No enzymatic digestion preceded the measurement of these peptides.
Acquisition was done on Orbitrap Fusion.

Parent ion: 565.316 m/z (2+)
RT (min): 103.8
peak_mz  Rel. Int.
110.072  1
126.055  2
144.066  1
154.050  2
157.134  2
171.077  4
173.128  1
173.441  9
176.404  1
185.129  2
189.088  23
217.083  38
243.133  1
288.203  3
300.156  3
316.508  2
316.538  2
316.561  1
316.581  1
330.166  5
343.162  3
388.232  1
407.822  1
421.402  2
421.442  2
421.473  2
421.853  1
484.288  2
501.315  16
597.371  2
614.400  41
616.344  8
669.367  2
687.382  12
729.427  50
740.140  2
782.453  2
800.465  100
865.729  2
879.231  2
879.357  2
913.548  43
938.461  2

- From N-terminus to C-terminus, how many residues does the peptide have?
  Number of residues: 10.

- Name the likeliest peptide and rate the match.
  {"SEIADLNVRI": "99%"}

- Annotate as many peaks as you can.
  m/z 157.134: int IA-28
m/z 185.129: int IA
m/z 189.088: a2
m/z 217.083: b2
m/z 243.133: int EI
m/z 288.203: y2
m/z 300.156: int IAD
m/z 330.166: b3
m/z 343.162: int DLN
m/z 484.288: y4-17
m/z 501.315: y4
m/z 597.371: y5-17
m/z 614.400: y5
m/z 729.427: y6
m/z 782.453: y7-18
m/z 800.465: y7
m/z 913.548: y8

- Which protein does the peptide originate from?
  Keratin, type II cytoskeletal 80 (KRT80, Q6KB66), residues 297 to 306.

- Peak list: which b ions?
  b2 and b3.

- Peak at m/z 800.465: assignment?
  Assignment for m/z 800.465: y7, i.e. the last 7 residues (ADLNVRI), charge 1+.